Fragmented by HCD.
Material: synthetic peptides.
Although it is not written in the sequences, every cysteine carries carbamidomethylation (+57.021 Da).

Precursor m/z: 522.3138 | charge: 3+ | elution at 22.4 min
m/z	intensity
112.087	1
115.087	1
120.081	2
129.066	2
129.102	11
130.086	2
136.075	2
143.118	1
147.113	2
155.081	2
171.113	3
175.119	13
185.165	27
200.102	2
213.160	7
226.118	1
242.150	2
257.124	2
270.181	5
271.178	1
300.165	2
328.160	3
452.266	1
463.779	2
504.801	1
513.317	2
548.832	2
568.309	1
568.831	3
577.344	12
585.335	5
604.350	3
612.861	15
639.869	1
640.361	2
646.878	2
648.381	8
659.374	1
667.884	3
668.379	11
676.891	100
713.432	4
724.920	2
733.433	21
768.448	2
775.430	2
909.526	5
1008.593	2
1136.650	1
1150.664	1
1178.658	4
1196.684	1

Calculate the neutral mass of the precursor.
Neutral mass: 1563.920 Da; formula: (m/z − 1.00728) × 3.

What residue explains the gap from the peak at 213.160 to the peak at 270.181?
The step is 57.021; glycine (G) has residue mass 57.021 and matches it.

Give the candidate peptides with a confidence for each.
1. VLGAAGAVGRKPLAER: firm, 99%

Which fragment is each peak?
112.087 [immonium R-NH3] | 129.066 [internal GA] | 143.118 [internal LG-CO] | 171.113 [internal LG] | 175.119 [y(1)] | 185.165 [a(2)] | 200.102 [internal GAA] | 213.160 [b(2)] | 242.150 [internal LGA] | 257.124 [internal GAAG] | 270.181 [b(3)] | 463.779 [y(8)++] | 504.801 [y(9)-NH3++] | 513.317 [y(9)++] | 548.832 [y(10)++] | 568.309 [y(5)-NH3] | 568.831 [y(11)-NH3++] | 577.344 [y(11)++] | 585.335 [y(5)] | 604.350 [y(12)-NH3++] | 612.861 [y(12)++] | 639.869 [y(13)-NH3++] | 648.381 [y(13)++] | 667.884 [y(14)-H2O++] | 668.379 [y(14)-NH3++] | 676.891 [y(14)++] | 713.432 [y(6)] | 724.920 [y(15)-NH3++] | 733.433 [y(15)++] | 909.526 [y(8)-NH3] | 1008.593 [y(9)-NH3] | 1136.650 [y(11)-NH3]

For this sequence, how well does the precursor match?
Calculated m/z 522.3142 implies an error of -0.9 ppm.

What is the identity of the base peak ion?
m/z 676.891 is labelled y(14)++, which refers to the last 14 residues (GAAGAVGRKPLAER), charge 2+.

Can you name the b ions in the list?
b2 and b3.